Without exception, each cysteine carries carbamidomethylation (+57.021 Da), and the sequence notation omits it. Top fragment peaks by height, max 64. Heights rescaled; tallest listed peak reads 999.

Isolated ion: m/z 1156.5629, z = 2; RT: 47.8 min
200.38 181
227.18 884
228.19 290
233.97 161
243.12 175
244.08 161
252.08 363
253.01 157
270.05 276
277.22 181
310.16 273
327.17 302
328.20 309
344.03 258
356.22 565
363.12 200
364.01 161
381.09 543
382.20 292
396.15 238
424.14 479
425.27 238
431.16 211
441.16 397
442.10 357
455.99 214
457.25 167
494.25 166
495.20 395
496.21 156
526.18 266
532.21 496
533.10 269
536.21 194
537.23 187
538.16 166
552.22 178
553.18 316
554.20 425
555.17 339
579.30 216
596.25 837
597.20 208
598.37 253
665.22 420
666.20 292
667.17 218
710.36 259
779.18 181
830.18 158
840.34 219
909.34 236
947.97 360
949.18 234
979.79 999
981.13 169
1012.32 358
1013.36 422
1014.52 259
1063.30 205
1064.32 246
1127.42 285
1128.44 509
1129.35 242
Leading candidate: LIEPTAGNIYIDGDMITNM(+15.99)SK, probability 99%
PTMs: oxidation on M19 | Chemical formula: C99H162N24O35S2 | Explained intensity: 31% | Bond coverage: 11 of 20 | Protein match: Glycine betaine transport ATP-binding protein OpuAA (opuAA, P46920) | Position in protein: 82-102
Fragment ions:
y2	233.97
y3	381.09
y4	495.20
y5	596.25
y7	840.34
y9	1012.32
y10	1127.42
b2	227.18
b3	356.22
b5	554.20
b9	909.34
y3-H2O	363.12
b5-H2O	536.21
a3	328.20
y4 isotope	496.21
y5 isotope	597.20

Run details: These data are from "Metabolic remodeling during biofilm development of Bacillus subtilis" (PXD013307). Sample source (organism): Bacillus subtilis subsp. subtilis NCIB 3610 = ATCC 6051 = DSM 10. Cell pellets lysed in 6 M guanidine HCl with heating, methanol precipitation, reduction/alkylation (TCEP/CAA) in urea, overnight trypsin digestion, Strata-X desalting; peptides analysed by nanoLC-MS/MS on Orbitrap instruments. Sample conditions: strain: NCIB 3610; material: pellicle biofilm cells; time: 28 h. Digestion of the proteins employed trypsin. Tandem mass spectra were obtained by HCD. Expect fragment mass errors of up to 0.5 m/z.